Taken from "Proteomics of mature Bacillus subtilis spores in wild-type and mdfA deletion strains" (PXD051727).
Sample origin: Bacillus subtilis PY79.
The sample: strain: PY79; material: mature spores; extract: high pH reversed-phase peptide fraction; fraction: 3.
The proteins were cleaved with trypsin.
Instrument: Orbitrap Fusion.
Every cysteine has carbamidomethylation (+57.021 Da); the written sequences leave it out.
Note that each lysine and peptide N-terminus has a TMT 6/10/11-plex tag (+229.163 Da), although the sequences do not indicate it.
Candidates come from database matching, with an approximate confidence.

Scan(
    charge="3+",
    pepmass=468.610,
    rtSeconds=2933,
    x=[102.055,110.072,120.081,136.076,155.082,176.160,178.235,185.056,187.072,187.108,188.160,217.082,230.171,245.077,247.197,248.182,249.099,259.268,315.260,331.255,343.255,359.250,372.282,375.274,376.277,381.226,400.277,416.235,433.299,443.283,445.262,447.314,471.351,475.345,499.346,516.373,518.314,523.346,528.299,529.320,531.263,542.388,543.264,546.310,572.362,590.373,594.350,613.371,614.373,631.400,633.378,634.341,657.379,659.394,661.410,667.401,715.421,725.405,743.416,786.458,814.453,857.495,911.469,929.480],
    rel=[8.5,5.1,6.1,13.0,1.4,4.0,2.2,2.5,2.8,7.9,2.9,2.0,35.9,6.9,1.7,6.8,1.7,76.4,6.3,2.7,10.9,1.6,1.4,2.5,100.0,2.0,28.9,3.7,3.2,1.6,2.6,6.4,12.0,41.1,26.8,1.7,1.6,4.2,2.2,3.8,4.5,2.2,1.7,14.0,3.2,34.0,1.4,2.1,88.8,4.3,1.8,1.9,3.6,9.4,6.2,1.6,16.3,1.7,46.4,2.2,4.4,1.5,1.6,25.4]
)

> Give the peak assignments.
376.277 y1 +K, 475.345 y2 +V, 590.373 y3 +D, 661.410 y4 +A, 343.255 b1 +L, 400.277 b2 +G, 499.346 b3 +V, 614.373 b4 +D, 743.416 b5 +E, 814.453 b6 +A, 929.480 b7 +D, 359.250 y1-NH3, 572.362 y3-H2O, 725.405 b5-H2O, 911.469 b7-H2O, 315.260 a1, 372.282 a2, 471.351 a3, 715.421 a5, 786.458 a6, 187.072 AD internal, 217.082 DE-CO internal, 245.077 DE internal, 102.055 E immonium, 230.171 cleaved tag

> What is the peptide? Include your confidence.
LGVDEADVK (prob. 0.99)

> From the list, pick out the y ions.
y1, y2, y3 and y4.

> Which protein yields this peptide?
Acyl carrier protein (acpA, P80643), residues 16 to 24.